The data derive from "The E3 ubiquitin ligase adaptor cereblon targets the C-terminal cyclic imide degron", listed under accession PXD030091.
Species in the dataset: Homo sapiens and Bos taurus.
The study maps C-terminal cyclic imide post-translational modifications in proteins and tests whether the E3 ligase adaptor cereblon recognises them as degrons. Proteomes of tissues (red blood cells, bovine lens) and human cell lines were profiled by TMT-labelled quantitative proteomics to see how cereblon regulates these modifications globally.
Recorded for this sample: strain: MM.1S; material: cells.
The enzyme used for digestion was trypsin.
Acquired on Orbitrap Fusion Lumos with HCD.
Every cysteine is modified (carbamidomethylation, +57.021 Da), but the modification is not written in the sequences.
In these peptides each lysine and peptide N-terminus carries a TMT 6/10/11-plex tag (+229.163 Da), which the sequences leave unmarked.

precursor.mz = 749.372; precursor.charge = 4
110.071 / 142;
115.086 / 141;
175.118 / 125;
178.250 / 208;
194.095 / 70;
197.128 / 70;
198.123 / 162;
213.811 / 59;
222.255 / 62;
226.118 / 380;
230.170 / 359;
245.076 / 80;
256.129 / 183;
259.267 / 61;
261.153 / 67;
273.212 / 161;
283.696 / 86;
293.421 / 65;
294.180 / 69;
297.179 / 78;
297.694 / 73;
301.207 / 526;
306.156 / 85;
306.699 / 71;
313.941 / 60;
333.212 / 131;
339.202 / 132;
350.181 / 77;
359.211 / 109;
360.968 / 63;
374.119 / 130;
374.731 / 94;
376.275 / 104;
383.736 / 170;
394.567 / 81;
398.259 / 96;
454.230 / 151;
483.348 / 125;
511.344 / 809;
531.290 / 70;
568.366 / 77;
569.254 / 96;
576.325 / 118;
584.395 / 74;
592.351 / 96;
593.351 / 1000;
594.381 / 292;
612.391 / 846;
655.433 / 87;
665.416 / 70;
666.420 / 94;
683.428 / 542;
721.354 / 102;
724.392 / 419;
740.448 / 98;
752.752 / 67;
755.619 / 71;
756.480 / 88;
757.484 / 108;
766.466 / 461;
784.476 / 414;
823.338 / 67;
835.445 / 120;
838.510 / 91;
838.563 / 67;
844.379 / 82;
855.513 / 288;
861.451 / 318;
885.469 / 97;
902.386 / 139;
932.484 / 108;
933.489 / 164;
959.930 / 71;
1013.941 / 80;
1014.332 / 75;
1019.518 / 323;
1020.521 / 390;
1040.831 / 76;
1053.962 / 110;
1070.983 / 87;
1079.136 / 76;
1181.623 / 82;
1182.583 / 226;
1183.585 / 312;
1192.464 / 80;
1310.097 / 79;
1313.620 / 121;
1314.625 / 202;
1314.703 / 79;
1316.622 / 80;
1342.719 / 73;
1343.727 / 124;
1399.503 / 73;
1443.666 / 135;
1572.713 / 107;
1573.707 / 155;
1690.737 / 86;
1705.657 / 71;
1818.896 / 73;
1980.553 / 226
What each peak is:
* 175.12 = y1 +R
* 593.35 = y5
* 297.18 = y5^2
* 724.39 = y6 +M
* 861.45 = y7 +H
* 932.48 = y8 +A
* 1019.52 = y9 +S
* 1182.58 = y10 +Y
* 1313.62 = y11 +M
* 301.21 = b1 +A
* 398.26 = b2 +P
* 511.34 = b3 +L
* 612.39 = b4 +T
* 683.43 = b5 +A
* 784.48 = b6 +T
* 855.51 = b7 +A
* 576.33 = y5-17
* 594.38 = b4-18
* 665.42 = b5-18
* 766.47 = b6-18
* 273.21 = a1
* 483.35 = a3
* 584.40 = a4
* 655.43 = a5
* 756.48 = a6
* 198.12 = internal PQ-28
* 226.12 = internal PQ
* 245.08 = internal DE
* 306.16 = internal PAH
* 339.20 = internal PQL
* 374.12 = internal DEE
* 454.23 = internal PQLD
* 569.25 = internal PQLDD
* 110.07 = immonium H
* 230.17 = intact tag
* 1020.52 = y9+i
* 1183.59 = y10+i
Proposed peptides:
- APLTATAPQLDDEEMYSAHMPAHLR, probability 99%
Modified residues: only the fixed ones; Theoretical neutral mass: 2993.4578 Da; Intensity explained: 62%; Cleavages seen: 15 of 24; Protein match: Marginal zone B- and B1-cell-specific protein (MZB1, Q8WU39)